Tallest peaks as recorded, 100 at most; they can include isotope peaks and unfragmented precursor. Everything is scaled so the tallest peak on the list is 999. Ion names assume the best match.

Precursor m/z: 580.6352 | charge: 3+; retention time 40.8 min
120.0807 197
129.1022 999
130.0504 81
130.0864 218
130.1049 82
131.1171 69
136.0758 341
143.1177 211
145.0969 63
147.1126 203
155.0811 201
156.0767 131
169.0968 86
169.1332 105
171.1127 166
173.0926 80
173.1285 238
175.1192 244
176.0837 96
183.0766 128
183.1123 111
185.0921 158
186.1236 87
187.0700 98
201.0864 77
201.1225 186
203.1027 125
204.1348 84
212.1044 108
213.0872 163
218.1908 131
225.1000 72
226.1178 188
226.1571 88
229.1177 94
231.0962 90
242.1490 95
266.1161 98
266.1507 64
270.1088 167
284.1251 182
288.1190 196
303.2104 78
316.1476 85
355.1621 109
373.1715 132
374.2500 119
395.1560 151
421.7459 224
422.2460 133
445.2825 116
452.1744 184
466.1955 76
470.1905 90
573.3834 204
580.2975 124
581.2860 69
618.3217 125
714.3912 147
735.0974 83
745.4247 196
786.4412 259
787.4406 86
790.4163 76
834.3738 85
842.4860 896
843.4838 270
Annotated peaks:
* 129.1022 = y1-H2O
* 842.4860 = y8
* 843.4838 = y8 13C
* 421.7459 = y8^2
* 130.0864 = y1-NH3
* 573.3834 = y5
* 147.1126 = y1
* 155.0811 = a2
* 288.1190 = internal-TEG
* 745.4247 = y7
* 452.1744 = b5-H2O
* 284.1251 = b3
* 270.1088 = internal-PGD
* 395.1560 = b4-H2O
* 422.2460 = y8^2 13C
* 373.1715 = internal-GLSD
* 183.0766 = b2
* 374.2500 = y3
* 266.1161 = b3-H2O
* 470.1905 = b5
* 316.1476 = internal-LSD
* 130.1049 = y1-H2O 13C
* 303.2104 = y2
Peptide matches:
1) (pyro)-QATEGLSDIPGDAKARK (99%)
Modifications: cyclisation to pyroglutamate on the N-terminus
Molecular formula: C73H122N22O27
Matched intensity: 49%
Backbone bonds with an ion: 9 of 16
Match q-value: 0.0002
Stretches of unproven order: Q1-A2, E4-G5, L6-I9, G11-D12, A13-K14

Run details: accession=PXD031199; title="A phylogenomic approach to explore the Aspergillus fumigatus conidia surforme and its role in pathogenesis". Recorded for this sample: material: conidial surface peptides (trypsin shaving); medium: potato dextrose agar. Enzyme used for proteolysis: trypsin. MS used: Q Exactive HF.